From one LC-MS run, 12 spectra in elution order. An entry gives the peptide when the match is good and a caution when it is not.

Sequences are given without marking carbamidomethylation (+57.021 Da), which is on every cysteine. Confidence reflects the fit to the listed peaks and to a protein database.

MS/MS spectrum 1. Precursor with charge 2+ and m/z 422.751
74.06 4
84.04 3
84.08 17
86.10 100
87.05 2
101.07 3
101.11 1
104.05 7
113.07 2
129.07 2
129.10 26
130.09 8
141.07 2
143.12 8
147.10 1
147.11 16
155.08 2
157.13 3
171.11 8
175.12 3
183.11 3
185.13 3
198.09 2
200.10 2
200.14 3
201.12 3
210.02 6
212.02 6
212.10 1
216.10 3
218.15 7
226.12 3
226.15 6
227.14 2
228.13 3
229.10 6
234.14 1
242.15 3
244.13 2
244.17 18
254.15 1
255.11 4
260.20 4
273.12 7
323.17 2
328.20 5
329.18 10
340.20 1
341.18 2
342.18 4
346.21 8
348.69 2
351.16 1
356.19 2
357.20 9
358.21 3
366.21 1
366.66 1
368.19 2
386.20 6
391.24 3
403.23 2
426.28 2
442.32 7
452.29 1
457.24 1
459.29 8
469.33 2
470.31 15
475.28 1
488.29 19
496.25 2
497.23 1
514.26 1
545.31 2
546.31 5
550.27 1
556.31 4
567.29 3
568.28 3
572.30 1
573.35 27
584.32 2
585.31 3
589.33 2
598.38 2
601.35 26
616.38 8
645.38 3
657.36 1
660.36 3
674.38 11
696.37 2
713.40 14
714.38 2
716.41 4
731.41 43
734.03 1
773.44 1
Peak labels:
ion	m/z
y1 +K	147.11
y2 +A	218.15
y3 +Q	346.21
y4 +L	459.29
y6 +TN	674.38
y7 +G	731.41
y7++	366.21
b2 +LG	171.11
b4 +TN	386.20
y1-H2O	129.10
y1-NH3	130.09
y2-H2O	200.14
y2-NH3	201.12
y3-H2O	328.20
y3-NH3	329.18
y5-NH3	556.31
y6-NH3	657.36
y7-H2O	713.40
y7-NH3	714.38
y7-H2O++	357.20
b3-H2O	254.15
b4-H2O	368.19
a2	143.12
a3	244.17
a4	358.21
internal TN-H2O	198.09
internal QA	200.10
internal TN	216.10
internal NL	228.13
internal LQ	242.15
internal GTN-H2O	255.11
internal GTN	273.12
internal NLQ	356.19
internal TNLQ	457.24
imm(T)	74.06
imm(Q-NH3)	84.04
imm(K-NH3)	84.08
imm(L/I)	86.10
imm(N)	87.05
imm(Q)	101.07
imm(K)	101.11
Candidate peptides:
  LGTNLQAK | fairly high
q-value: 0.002
Residues the ladder does not order: T3-N4

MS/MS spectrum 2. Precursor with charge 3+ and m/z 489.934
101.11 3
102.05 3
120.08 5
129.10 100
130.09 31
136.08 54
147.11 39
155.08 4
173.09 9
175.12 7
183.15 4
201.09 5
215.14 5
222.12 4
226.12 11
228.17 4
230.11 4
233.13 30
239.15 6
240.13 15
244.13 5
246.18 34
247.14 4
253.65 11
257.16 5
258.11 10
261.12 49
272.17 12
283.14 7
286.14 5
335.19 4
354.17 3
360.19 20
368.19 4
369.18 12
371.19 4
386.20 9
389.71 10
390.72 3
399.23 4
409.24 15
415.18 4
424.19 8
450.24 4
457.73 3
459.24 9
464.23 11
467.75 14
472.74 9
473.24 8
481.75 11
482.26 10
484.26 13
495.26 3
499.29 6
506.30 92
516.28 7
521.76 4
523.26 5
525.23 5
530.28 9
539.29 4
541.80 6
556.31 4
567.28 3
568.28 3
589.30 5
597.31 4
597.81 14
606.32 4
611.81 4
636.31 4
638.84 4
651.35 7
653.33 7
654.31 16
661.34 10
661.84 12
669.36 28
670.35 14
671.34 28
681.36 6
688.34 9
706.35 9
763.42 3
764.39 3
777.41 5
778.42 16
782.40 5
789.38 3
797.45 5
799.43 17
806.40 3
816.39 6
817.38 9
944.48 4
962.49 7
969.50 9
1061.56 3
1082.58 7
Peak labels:
ion	m/z
y1 +K	147.11
y2 +V	246.18
y3 +Y	409.24
y4 +P	506.30
y4++	253.65
y5 +Y	669.36
y5++	335.19
y6 +K	797.45
y6++	399.23
y8 +GD	969.50
y9 +L	1082.58
y9++	541.80
y10++ +E	606.32
y11++ +Q	670.35
b2 +KQ	257.16
b3 +E	386.20
b4 +L	499.29
b5 +G	556.31
b6 +D	671.34
b7 +K	799.43
b8 +Y	962.49
b8++	481.75
b9++ +P	530.28
b10++ +Y	611.81
b11++ +V	661.34
y1-H2O	129.10
y1-NH3	130.09
y2-H2O	228.17
y6-NH3++	390.72
y10-H2O++	597.31
y10-NH3++	597.81
y11-NH3++	661.84
b2-H2O	239.15
b2-NH3	240.13
b2-H2O++	120.08
b3-H2O	368.19
b3-NH3	369.18
b4-NH3	482.26
b5-NH3	539.29
b6-H2O	653.33
b6-NH3	654.31
b7-NH3	782.40
b8-H2O	944.48
b8-H2O++	472.74
b8-NH3++	473.24
b9-NH3++	521.76
a1	101.11
parent-NH3+++	484.26
internal QE-CO	230.11
internal YP-CO	233.13
internal DK	244.13
internal QE	258.11
internal YP	261.12
internal LGD	286.14
internal PYV	360.19
internal QEL	371.19
internal ELGD	415.18
internal YPY	424.19
internal YPYV	523.26
imm(E)	102.05
imm(Y)	136.08
Candidate peptides:
  KQELGDKYPYVK | high
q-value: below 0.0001
Residues the ladder does not order: none

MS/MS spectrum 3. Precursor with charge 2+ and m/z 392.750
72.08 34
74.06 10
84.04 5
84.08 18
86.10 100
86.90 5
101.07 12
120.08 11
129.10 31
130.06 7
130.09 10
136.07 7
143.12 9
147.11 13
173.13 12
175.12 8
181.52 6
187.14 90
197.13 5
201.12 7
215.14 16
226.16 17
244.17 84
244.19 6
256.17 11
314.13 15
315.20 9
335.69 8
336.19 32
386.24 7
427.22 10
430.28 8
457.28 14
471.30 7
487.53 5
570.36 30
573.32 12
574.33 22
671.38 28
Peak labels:
ion	m/z
y1 +K	147.11
y2 +P	244.17
y3 +A	315.20
y4 +A	386.24
y5 +A	457.28
y6 +L	570.36
b2 +TL	215.14
y1-H2O	129.10
y1-NH3	130.09
y2-H2O	226.16
b2-H2O	197.13
a1	74.06
a2	187.14
internal LAA	256.17
imm(K-NH3)	84.08
imm(L/I)	86.10
Candidate peptides:
  TLLAAAPK | high
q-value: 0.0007
Residues the ladder does not order: T1-L2

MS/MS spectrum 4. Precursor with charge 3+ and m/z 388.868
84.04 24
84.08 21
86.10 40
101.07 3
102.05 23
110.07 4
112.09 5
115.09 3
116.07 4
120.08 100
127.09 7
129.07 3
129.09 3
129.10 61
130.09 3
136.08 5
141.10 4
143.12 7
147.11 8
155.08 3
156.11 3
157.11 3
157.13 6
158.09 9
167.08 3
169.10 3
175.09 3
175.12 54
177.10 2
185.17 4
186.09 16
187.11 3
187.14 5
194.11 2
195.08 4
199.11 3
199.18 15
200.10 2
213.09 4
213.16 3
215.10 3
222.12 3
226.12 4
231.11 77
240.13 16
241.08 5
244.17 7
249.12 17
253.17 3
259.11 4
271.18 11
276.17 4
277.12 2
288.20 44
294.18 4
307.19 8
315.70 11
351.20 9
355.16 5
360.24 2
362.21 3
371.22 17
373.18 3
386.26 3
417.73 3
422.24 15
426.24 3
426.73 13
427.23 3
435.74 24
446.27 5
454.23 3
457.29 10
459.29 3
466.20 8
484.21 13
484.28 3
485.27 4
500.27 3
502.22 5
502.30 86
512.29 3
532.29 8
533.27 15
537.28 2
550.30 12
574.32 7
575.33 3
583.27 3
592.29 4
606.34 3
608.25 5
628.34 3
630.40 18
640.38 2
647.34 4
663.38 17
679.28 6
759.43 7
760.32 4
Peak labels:
ion	m/z
y1 +R	175.12
y2 +I	288.20
y4 +DV	502.30
y5 +K	630.40
y5++	315.70
y6 +E	759.43
b2 +EF	277.12
y1-H2O	157.11
y1-NH3	158.09
y2-NH3	271.18
y4-NH3	485.27
y5-NH3++	307.19
y6-H2O++	371.22
y7-H2O++	435.74
b2-H2O	259.11
b6-H2O	760.32
a1	102.05
a2	249.12
internal VI-CO	185.17
internal DV-CO	187.11
internal VI	213.16
internal DV	215.10
internal EEKD	502.22
imm(E-H2O)	84.04
imm(K-NH3)	84.08
imm(L/I)	86.10
imm(R-NH3)	112.09
imm(F)	120.08
Candidate peptides:
  EFEEKDVIR | high
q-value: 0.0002
Residues the ladder does not order: E1-F2, D6-V7

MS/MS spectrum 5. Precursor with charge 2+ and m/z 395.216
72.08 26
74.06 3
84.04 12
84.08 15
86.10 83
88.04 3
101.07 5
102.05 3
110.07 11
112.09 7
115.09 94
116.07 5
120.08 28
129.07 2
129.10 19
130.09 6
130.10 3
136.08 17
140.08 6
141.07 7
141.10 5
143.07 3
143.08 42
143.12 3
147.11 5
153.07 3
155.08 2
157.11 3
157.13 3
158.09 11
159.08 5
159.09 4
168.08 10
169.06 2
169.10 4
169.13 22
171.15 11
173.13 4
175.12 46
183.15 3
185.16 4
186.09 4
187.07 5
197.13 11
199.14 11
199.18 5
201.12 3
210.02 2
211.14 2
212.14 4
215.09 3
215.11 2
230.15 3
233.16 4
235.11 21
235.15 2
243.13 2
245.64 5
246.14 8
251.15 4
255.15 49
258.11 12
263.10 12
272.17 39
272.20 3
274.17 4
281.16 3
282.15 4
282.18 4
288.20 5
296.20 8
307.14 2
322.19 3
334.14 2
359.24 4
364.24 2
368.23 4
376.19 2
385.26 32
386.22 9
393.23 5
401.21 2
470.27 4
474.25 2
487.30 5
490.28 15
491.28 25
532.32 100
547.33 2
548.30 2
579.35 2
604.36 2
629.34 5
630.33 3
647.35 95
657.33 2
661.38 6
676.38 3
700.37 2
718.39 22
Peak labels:
ion	m/z
y1 +R	175.12
y2 +P	272.17
y3 +L	385.26
y4 +F	532.32
y5 +D	647.35
y6 +A	718.39
b2 +AA	143.08
b3 +D	258.11
y1-H2O	157.11
y1-NH3	158.09
y2-NH3	255.15
y3-NH3	368.23
y5-H2O	629.34
y5-NH3	630.33
a2	115.09
internal AD-CO	159.08
internal LP-CO	183.15
internal AD	187.07
internal LP	211.14
internal DF-CO	235.11
internal DF	263.10
internal ADF	334.14
internal DFL	376.19
imm(L/I)	86.10
imm(D)	88.04
imm(R-NH3)	112.09
imm(F)	120.08
Candidate peptides:
  AADFLPR | high
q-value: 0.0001
Residues the ladder does not order: none

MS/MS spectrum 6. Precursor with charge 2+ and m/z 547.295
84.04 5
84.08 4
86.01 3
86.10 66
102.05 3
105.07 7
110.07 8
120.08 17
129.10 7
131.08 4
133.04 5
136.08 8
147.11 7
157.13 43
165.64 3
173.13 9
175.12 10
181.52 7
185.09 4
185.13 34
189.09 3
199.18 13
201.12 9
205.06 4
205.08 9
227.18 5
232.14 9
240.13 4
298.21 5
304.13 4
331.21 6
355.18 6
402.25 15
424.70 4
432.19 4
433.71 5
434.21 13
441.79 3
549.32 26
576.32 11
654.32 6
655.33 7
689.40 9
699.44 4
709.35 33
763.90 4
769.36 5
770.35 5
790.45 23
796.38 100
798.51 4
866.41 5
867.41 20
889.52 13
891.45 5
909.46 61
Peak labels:
ion	m/z
y1 +R	175.12
y2 +G	232.14
y3 +V	331.21
y4 +A	402.25
y5 +F	549.32
y6 +C	709.35
y6++	355.18
y7 +S	796.38
y8 +L	909.46
b2 +AL	185.13
b3 +L	298.21
y8-H2O	891.45
a2	157.13
internal LS-CO	173.13
internal LL-CO	199.18
internal LS	201.12
internal LL	227.18
imm(L/I)	86.10
imm(F)	120.08
imm(C(cam))	133.04
Candidate peptides:
  ALLSCFAVGR | high
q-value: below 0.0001
Residues the ladder does not order: A1-L2

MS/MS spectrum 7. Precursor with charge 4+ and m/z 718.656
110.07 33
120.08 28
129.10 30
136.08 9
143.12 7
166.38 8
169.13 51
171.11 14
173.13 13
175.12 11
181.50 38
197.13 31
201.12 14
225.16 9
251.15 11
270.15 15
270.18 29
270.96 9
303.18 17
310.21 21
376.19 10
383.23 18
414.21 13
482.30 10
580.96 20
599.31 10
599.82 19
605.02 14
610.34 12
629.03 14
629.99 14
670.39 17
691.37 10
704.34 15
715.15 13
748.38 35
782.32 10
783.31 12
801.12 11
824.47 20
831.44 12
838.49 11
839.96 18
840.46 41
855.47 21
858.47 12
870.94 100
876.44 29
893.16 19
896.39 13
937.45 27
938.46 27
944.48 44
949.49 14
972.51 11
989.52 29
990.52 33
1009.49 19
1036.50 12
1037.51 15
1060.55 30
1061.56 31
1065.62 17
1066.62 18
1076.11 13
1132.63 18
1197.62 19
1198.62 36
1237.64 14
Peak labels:
ion	m/z
y1 +R	175.12
y6	691.37
y7 +G	748.38
y8 +Q	876.44
y9 +L	989.52
y10 +A	1060.55
y11 +H	1197.62
y11++	599.31
y16++	839.96
b2 +PV	197.13
b3 +L	310.21
b5 +YH	610.34
b7 +LT	824.47
b9 +LQ	1065.62
y9-NH3	972.51
y16-NH3++	831.44
a2	169.13
internal PTAI	383.23
internal LYH	414.21
internal PTAIV	482.30
imm(H)	110.07
imm(F)	120.08
imm(Y)	136.08
y9 isotope	990.52
y10 isotope	1061.56
b9 isotope	1066.62
Candidate peptides:
  PVLYHLTLQKPTAIVHALQGNFSAPR | fairly high
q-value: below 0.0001
Residues the ladder does not order: P1-V2, Y4-H5, L6-T7, L8-Q9, P11-V15, N21-P25

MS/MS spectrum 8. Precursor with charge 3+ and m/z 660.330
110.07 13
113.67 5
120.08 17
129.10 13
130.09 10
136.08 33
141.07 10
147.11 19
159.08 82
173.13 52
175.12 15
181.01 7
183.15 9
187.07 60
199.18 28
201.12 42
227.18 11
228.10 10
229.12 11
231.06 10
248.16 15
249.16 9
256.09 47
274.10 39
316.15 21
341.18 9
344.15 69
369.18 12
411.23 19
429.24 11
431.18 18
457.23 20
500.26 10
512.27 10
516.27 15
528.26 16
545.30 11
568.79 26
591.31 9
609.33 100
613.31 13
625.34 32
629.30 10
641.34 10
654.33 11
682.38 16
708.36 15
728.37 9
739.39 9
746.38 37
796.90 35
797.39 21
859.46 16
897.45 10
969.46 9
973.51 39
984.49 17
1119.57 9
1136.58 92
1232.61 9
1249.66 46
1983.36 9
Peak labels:
ion	m/z
y1 +K	147.11
y2 +T	248.16
y3 +Y	411.23
y4 +T	512.27
y5 +P	609.33
y6 +H	746.38
y7 +L	859.46
y8 +N	973.51
y9 +Y	1136.58
y9++	568.79
y10 +I	1249.66
y10++	625.34
y12++ +DI	739.39
y13++ +D	796.90
b2 +DA	187.07
b3 +S	274.10
y1-H2O	129.10
y1-NH3	130.09
y5-H2O	591.31
y6-H2O	728.37
b3-H2O	256.09
b4-H2O	369.18
a2	159.08
parent-H2O+++	654.33
internal SL-CO	173.13
internal II-CO	199.18
internal SL	201.12
internal II	227.18
internal LD	229.12
internal DD	231.06
internal SLD	316.15
internal LDD	344.15
internal SLDD	431.18
internal LDDI	457.23
internal YNLH	528.26
imm(H)	110.07
imm(Y)	136.08
Candidate peptides:
  DASLDDIIYNLHPTYTK | high
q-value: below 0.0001
Residues the ladder does not order: D1-A2, D6-I7

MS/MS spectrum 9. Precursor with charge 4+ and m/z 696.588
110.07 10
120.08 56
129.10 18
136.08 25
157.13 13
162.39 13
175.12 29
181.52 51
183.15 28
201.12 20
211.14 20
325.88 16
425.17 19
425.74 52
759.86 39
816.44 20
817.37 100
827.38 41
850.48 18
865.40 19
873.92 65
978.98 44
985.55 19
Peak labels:
ion	m/z
y1 +R	175.12
y7	850.48
y7++	425.74
y13++	759.86
y14++ +D	817.37
y15++ +I	873.92
y17++ +PL	978.98
b8	827.38
y15-NH3++	865.40
b4-H2O	425.17
internal PL-CO	183.15
internal PL	211.14
imm(H)	110.07
imm(F)	120.08
Candidate peptides:
  EPSEIDGVPLIDGFFDSDHRGPVER | fairly high
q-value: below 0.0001
Residues the ladder does not order: E1-V8, P9-L10, G13-D18, H19-E24

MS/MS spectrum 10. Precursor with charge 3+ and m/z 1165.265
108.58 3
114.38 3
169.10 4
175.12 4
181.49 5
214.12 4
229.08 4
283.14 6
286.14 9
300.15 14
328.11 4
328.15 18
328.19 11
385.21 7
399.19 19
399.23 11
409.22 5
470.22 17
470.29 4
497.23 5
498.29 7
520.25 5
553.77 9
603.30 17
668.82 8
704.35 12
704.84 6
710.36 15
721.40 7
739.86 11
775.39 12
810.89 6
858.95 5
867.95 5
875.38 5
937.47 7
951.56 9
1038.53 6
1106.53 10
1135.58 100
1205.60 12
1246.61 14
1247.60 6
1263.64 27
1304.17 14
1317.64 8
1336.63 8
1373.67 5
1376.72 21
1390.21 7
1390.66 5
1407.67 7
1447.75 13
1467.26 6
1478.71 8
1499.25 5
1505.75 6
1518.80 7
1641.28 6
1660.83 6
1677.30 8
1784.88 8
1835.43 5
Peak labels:
ion	m/z
y1 +R	175.12
y3 +AY	409.22
y6 +LAQ	721.40
y8 +SE	937.47
y9 +T	1038.53
y10 +P	1135.58
y11 +Q	1263.64
y12 +L	1376.72
y13 +A	1447.75
y14 +A	1518.80
b3 +VLD	328.19
b5 +AV	498.29
y4-NH3	520.25
y11-NH3	1246.61
internal AAA	214.12
internal DAV	286.14
internal LDA	300.15
Candidate peptides:
  VLDAVPPSTHPMTQLVM[+15.9949]AAAALQPTSELAQAYR | low
  VLDAVPPSTHPM[+15.9949]TQLVMAAAALQPTSELAQAYR | very low

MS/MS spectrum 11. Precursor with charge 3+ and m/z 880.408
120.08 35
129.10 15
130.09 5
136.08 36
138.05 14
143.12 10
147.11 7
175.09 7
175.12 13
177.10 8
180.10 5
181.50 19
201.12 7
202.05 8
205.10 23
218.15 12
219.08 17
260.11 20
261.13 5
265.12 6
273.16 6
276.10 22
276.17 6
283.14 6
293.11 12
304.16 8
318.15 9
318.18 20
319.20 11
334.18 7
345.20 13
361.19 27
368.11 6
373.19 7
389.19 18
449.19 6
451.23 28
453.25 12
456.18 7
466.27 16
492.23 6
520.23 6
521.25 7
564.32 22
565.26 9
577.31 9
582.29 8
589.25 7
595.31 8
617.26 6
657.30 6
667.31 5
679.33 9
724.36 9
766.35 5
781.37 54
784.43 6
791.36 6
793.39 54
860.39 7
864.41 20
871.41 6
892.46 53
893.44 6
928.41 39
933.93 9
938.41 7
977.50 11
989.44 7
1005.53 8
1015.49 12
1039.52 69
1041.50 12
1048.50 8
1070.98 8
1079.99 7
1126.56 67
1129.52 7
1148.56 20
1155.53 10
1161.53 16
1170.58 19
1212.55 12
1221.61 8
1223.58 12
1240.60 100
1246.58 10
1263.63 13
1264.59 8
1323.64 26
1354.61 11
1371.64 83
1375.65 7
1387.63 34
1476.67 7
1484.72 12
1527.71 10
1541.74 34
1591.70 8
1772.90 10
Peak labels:
ion	m/z
y1 +K	147.11
y2 +A	218.15
y3 +T	319.20
y4 +F	466.27
y5 +E	595.31
y6 +E	724.36
y7 +G	781.37
y8 +M[+15.9949]	928.41
y9 +L	1041.50
y9++	521.25
y10 +N	1155.53
y11 +G	1212.55
y13 +TY	1476.67
y14 +D	1591.70
y15++ +K	860.39
y16++ +F	933.93
y18++ +EY	1079.99
y19++ +Y	1161.53
y21++ +GL	1246.58
b2 +FG	205.10
b3 +L	318.18
b8	1048.50
b9++ +D	582.29
b10 +T	1264.59
y1-H2O	129.10
y1-NH3	130.09
y2-NH3	201.12
y5-H2O	577.31
y8-CH4SO	864.41
y9-CH4SO	977.50
y11-CH4SO	1148.56
y14-CH4SO	1527.71
y18-H2O++	1070.98
y19-CH4SO++	1129.52
b13-NH3++	791.36
a2	177.10
internal LM[+15.9949]G	318.15
internal GLY	334.18
internal YEY	456.18
imm(F)	120.08
imm(Y)	136.08
Candidate peptides:
  FGLYEYFKDTYGNLM[+15.9949]GEEFTAK | high
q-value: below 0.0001
Residues the ladder does not order: E5-Y6

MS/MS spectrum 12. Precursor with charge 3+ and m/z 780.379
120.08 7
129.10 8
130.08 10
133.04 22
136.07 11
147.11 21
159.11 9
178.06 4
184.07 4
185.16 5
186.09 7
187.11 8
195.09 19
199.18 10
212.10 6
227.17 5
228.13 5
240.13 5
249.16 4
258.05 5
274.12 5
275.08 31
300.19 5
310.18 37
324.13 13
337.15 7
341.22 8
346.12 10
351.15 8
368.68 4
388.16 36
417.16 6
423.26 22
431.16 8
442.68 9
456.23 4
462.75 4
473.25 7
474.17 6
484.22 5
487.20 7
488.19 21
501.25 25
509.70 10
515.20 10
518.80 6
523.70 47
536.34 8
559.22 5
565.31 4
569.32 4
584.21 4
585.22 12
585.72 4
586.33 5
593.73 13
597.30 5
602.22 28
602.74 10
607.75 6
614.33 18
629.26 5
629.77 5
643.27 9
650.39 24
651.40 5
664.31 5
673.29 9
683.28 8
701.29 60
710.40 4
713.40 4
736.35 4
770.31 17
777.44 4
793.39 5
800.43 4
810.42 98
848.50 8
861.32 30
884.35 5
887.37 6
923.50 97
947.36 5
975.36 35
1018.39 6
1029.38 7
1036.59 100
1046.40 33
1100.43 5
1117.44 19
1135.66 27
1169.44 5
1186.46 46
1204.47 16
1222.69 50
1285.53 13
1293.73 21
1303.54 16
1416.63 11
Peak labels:
ion	m/z
y1 +K	147.11
y2 +Y	310.18
y3 +L	423.26
y4 +L	536.34
y5 +N	650.39
y6 +C	810.42
y7 +L	923.50
y8 +L	1036.59
y8++	518.80
y9 +V	1135.66
y10 +S	1222.69
y11 +A	1293.73
b2 +GH	195.09
b3 +E	324.13
b4 +Y	487.20
b5 +D	602.22
b6 +V	701.29
b6++	351.15
b7 +C	861.32
b7++	431.16
b8 +N	975.36
b8++	488.19
b9 +A	1046.40
b9++	523.70
b10 +A	1117.44
b10++	559.22
b11 +S	1204.47
b11++	602.74
b12 +V	1303.54
b13 +L	1416.63
y1-H2O	129.10
y1-NH3	130.08
y6-NH3	793.39
b5-H2O	584.21
b6-H2O	683.28
b9-NH3	1029.38
b11-H2O	1186.46
b11-H2O++	593.73
b12-H2O	1285.53
b12-H2O++	643.27
internal SV-CO	159.11
internal NA	186.09
internal SV	187.11
internal LL-CO	199.18
internal LL	227.17
internal NL	228.13
internal LC	274.12
internal CN	275.08
internal SVL	300.19
internal NLL	341.22
internal CNA	346.12
internal LCN	388.16
internal LLCN	501.25
imm(C(cam))	133.04
imm(Y)	136.07
Candidate peptides:
  GHEYDVCNAASVLLCNLLYK | high
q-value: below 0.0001
Residues the ladder does not order: G1-H2

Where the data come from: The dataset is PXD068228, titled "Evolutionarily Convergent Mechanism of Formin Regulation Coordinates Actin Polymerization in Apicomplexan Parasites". The sample under study is from Toxoplasma gondii ME49. Recorded for this sample: strain: ME49; extract: in-gel tryptic digest. Proteins were digested with trypsin. Mass spectrometer used: Orbitrap Eclipse.